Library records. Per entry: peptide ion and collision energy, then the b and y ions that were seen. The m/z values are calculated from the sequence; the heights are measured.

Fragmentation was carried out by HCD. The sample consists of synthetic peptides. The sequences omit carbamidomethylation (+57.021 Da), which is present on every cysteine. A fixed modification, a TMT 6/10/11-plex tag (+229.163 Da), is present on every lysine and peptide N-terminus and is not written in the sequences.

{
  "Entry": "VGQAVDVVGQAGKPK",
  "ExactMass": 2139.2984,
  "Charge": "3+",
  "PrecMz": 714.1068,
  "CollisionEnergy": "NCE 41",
  "masses": [473.328, 799.451, 585.356, 514.319, 329.239, 898.520, 386.260, 376.276, 572.366, 684.424, 1143.725, 887.608, 997.588, 444.308, 479.826, 958.645, 621.900, 834.496, 543.855, 1054.609, 1182.668, 1242.793, 1086.703, 415.797, 728.948, 830.586, 1253.705, 1310.727, 1456.889, 778.482, 814.001, 906.541, 1341.862],
  "heights": [1.000, 0.770, 0.410, 0.370, 0.260, 0.200, 0.160, 0.130, 0.120, 0.120, 0.110, 0.090, 0.090, 0.080, 0.080, 0.080, 0.060, 0.050, 0.040, 0.040, 0.040, 0.040, 0.030, 0.020, 0.020, 0.020, 0.020, 0.020, 0.020, 0.010, 0.010, 0.010, 0.010],
  "ann": ["y2", "b6", "b4", "b3", "b1", "b7", "b2", "y1", "y7^2", "b5", "y7", "y4", "b8", "y4^2", "y5^2", "y5", "y8^2", "b13^2", "y6^2", "b9", "b10", "y8", "y6", "y3^2", "y10^2", "y3", "b11", "b12", "y10", "y11^2", "y12^2", "y14^2", "y9"]
}

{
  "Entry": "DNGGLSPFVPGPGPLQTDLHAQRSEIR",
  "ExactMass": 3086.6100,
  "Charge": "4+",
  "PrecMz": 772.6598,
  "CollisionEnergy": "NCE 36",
  "masses": [986.522, 773.399, 1017.520, 772.413, 686.367, 937.995, 860.958, 909.484, 832.447, 555.312, 573.283, 606.659, 288.203, 1116.589, 1109.617, 727.379, 658.017, 663.350, 175.119, 783.921, 625.666, 574.308, 870.452, 1036.056, 504.278, 516.262, 612.826, 1158.116, 345.197, 459.240, 859.474, 996.533],
  "heights": [1.000, 0.500, 0.300, 0.210, 0.200, 0.190, 0.170, 0.170, 0.160, 0.150, 0.140, 0.130, 0.110, 0.110, 0.100, 0.090, 0.070, 0.070, 0.060, 0.050, 0.040, 0.030, 0.030, 0.030, 0.020, 0.020, 0.020, 0.020, 0.010, 0.010, 0.010, 0.010],
  "ann": ["y18^2", "b6", "b8", "y21^3", "b5", "y17^2", "y15^2", "y16^2", "y14^2", "y9^2", "b4", "y16^3", "y2", "b9", "y9", "y12^2", "y18^3", "y11^2", "y1", "y13^2", "y17^3", "y15^3", "b7", "y19^2", "y4", "b3", "y10^2", "y21^2", "b1", "b2", "y7", "y8"]
}

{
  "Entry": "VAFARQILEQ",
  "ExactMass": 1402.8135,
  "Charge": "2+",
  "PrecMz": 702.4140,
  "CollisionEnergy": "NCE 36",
  "masses": [629.379, 147.076, 1075.589, 329.239, 387.745, 508.316, 564.858, 547.344, 400.276, 618.381, 1004.552, 451.774, 276.119, 857.484, 774.482, 1015.625, 1128.709, 389.203, 786.447],
  "heights": [1.000, 0.540, 0.540, 0.460, 0.290, 0.290, 0.290, 0.240, 0.230, 0.180, 0.180, 0.150, 0.100, 0.090, 0.080, 0.080, 0.060, 0.050, 0.040],
  "ann": ["b9^2", "y1", "y9", "b1", "b5^2", "b7^2", "b8^2", "b3", "b2", "b4", "y8", "b6^2", "y2", "y7", "b5", "b7", "b8", "y3", "y6"]
}

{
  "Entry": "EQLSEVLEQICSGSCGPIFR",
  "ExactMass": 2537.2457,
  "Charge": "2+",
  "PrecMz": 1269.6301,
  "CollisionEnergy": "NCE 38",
  "masses": [816.430, 487.271, 359.213, 915.498, 600.355, 175.119, 687.387, 1028.583, 1140.492, 1157.625, 589.346, 980.462, 1253.577, 1285.684, 1381.635, 893.430, 1510.678, 532.324, 322.187, 749.376, 1623.762, 836.408],
  "heights": [1.000, 0.980, 0.830, 0.650, 0.530, 0.410, 0.360, 0.300, 0.270, 0.260, 0.170, 0.170, 0.160, 0.160, 0.160, 0.140, 0.130, 0.110, 0.100, 0.100, 0.090, 0.080],
  "ann": ["b5", "b2", "b1", "b6", "b3", "y1", "b4", "b7", "y10", "b8", "y5", "y9", "y11", "b9", "y12", "y8", "y13", "y4", "y2", "y6", "y14", "y7"]
}

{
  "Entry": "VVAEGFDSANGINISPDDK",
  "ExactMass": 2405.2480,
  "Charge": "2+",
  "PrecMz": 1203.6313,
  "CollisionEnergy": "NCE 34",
  "masses": [376.276, 703.382, 790.414, 329.239, 491.303, 947.504, 428.307, 628.387, 1017.541, 499.344, 1459.759, 903.498, 1105.573, 1389.721, 1276.637, 1187.647, 1219.616, 832.477, 1034.536, 1503.764, 685.408, 1301.690, 1616.848, 1703.880, 606.330, 1130.625],
  "heights": [1.000, 1.000, 0.750, 0.620, 0.620, 0.610, 0.580, 0.450, 0.400, 0.370, 0.250, 0.220, 0.220, 0.220, 0.190, 0.180, 0.180, 0.160, 0.160, 0.160, 0.150, 0.120, 0.110, 0.070, 0.050, 0.050],
  "ann": ["y1", "y4", "y5", "b1", "y2", "b7", "b2", "b4", "y7", "b3", "y12", "y6", "b9", "b12", "b11", "y9", "b10", "b6", "b8", "b13", "b5", "y10", "b14", "b15", "y3", "y8"]
}

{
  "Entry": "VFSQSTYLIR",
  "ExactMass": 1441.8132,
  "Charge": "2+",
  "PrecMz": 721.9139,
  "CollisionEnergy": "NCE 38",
  "masses": [175.119, 329.239, 1114.589, 476.307, 879.477, 880.489, 1042.541, 691.398, 563.339, 967.521, 288.203, 564.350, 778.430, 401.287, 1155.625, 752.430, 665.398, 1268.709],
  "heights": [1.000, 0.710, 0.240, 0.210, 0.170, 0.140, 0.130, 0.120, 0.110, 0.110, 0.100, 0.080, 0.080, 0.070, 0.070, 0.060, 0.040, 0.040],
  "ann": ["y1", "b1", "y9", "b2", "b6", "y7", "b7", "b4", "b3", "y8", "y2", "y4", "b5", "y3", "b8", "y6", "y5", "b9"]
}

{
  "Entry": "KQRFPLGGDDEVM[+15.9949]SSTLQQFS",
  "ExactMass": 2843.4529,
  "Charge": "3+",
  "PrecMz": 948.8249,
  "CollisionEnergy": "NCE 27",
  "masses": [1168.620, 1232.649, 1112.078, 974.522, 253.118, 901.004, 786.949, 381.177, 729.435, 1061.554, 1296.678, 851.470, 509.235, 1018.038, 614.900, 106.050, 509.832, 622.320, 897.431, 436.298, 671.922, 723.367, 1044.467],
  "heights": [1.000, 0.885, 0.558, 0.404, 0.385, 0.385, 0.365, 0.308, 0.288, 0.288, 0.288, 0.231, 0.192, 0.192, 0.096, 0.058, 0.058, 0.038, 0.038, 0.019, 0.019, 0.019, 0.019],
  "ann": ["b17^2", "b18^2", "b16^2", "b13^2", "y2", "b12^2", "b10^2", "y3", "b9^2", "b15^2", "b19^2", "b11^2", "y4", "b14^2", "b6^2", "y1", "b4^2", "y5", "y8", "b3^2", "b8^2", "y6", "y9"]
}

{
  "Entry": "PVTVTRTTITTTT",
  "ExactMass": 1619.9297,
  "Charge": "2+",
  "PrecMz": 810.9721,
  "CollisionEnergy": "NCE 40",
  "masses": [626.407, 426.291, 527.339, 727.455, 221.113, 543.329, 442.282, 1195.653, 700.919, 1094.605, 120.066, 599.871, 650.395, 751.443, 1294.721, 327.223, 995.537, 894.489, 492.806],
  "heights": [1.000, 0.830, 0.820, 0.420, 0.370, 0.280, 0.270, 0.260, 0.250, 0.190, 0.170, 0.160, 0.160, 0.150, 0.150, 0.130, 0.130, 0.120, 0.080],
  "ann": ["b4", "b2", "b3", "b5", "y2", "b8^2", "b6^2", "y11", "b11^2", "y10", "y1", "b9^2", "b10^2", "b12^2", "y12", "b1", "y9", "y8", "b7^2"]
}

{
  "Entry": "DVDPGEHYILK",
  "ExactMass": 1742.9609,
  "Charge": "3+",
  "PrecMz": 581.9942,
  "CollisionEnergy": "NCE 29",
  "masses": [593.345, 559.292, 490.238, 602.444, 489.360, 571.769, 765.507, 842.409, 376.276, 451.787, 628.311, 684.854, 713.367, 516.308, 544.819],
  "heights": [1.000, 0.700, 0.210, 0.210, 0.170, 0.150, 0.140, 0.100, 0.090, 0.090, 0.060, 0.020, 0.020, 0.010, 0.010],
  "ann": ["y8^2", "b3", "b7^2", "y3", "y2", "b8^2", "y4", "b6", "y1", "y5^2", "b9^2", "b10^2", "b5", "y6^2", "y7^2"]
}

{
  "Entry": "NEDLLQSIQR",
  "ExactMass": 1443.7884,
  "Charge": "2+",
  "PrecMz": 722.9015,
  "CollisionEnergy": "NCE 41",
  "masses": [588.283, 701.367, 175.119, 857.520, 814.451, 344.213, 473.256, 942.509, 303.178, 503.294, 972.547, 631.352, 744.436, 1029.541, 416.262, 1101.590],
  "heights": [1.000, 0.670, 0.500, 0.360, 0.350, 0.200, 0.140, 0.130, 0.100, 0.100, 0.090, 0.070, 0.070, 0.070, 0.060, 0.040],
  "ann": ["b3", "b4", "y1", "y7", "b5", "b1", "b2", "b6", "y2", "y4", "y8", "y5", "y6", "b7", "y3", "y9"]
}

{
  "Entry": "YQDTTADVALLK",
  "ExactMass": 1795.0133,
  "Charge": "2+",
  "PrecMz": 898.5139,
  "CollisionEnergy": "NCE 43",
  "masses": [636.319, 1024.479, 393.234, 376.276, 521.292, 489.360, 737.367, 838.414, 602.444, 1123.547, 673.481, 909.452, 1194.584, 772.549, 887.576, 1307.668],
  "heights": [1.000, 0.830, 0.640, 0.620, 0.350, 0.330, 0.230, 0.180, 0.140, 0.130, 0.120, 0.110, 0.100, 0.070, 0.020, 0.020],
  "ann": ["b3", "b7", "b1", "y1", "b2", "y2", "b4", "b5", "y3", "b8", "y4", "b6", "b9", "y5", "y6", "b10"]
}